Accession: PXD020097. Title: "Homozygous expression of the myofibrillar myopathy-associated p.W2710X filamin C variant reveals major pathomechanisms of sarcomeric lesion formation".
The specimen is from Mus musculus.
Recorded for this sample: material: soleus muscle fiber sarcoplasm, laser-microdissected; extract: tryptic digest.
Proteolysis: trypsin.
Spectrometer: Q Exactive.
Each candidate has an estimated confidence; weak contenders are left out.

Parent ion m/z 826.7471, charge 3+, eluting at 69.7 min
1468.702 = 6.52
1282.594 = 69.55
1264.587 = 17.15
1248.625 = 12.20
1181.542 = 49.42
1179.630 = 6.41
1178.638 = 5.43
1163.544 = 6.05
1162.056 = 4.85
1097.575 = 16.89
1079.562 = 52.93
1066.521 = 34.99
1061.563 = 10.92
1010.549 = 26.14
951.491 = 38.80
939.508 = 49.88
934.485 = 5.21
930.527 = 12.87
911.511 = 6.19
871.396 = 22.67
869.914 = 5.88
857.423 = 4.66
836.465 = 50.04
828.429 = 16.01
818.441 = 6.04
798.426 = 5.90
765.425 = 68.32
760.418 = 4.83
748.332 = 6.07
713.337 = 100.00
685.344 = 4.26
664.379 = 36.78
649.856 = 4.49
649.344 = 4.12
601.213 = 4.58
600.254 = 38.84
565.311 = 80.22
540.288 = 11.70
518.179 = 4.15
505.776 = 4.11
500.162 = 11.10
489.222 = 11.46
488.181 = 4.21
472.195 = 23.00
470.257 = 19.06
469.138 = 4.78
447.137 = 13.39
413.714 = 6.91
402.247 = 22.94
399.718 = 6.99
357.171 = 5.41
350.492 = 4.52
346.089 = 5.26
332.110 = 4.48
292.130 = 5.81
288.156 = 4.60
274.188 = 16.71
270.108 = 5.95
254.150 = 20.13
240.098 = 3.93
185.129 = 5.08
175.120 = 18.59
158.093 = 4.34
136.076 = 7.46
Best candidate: [+57.0215]-GGYHQLIIASVTDDDATVYQVR (doubtful); GGYH[+57.0215]QLIIASVTDDDATVYQVR (doubtful)
These differ only in where the modification sits.
Measured neutral mass: 2477.219 Da
Matched peaks, taking the likeliest candidate: b_6 at 713.337 | y_4 at 565.311 | y_11 at 1282.594 | y_6 at 765.425 | b_10-H2O at 1079.562 | y_7 at 836.465 | b_8 at 939.508 | y_10 at 1181.542 | b_5 at 600.254 | y_8 at 951.491 | y_5 at 664.379 | y_9 at 1066.521 | b_9 at 1010.549 | b_4 at 472.195 | y_3 at 402.247 | b_8++ at 470.257 | y_1 at 175.120 | y_11-H2O at 1264.587 | b_10 at 1097.575 | y_2 at 274.188 | internal-TDDD at 447.137 | b_10-H2O++ at 540.288 | imm. Y at 136.076 | b_7++ at 413.714 | y_13 at 1468.702 | a_8 at 911.511 | y_10-H2O at 1163.544 | internal-YQ at 292.130 | b_11-H2O at 1178.638 | b_6++ at 357.171 | internal-DDD at 346.089 | internal-IA at 185.129 | internal-SVT at 288.156 | internal-TDD at 332.110 | y_1-NH3 at 158.093 | a_6 at 685.344 | b_12++ at 649.344 | b_9++ at 505.776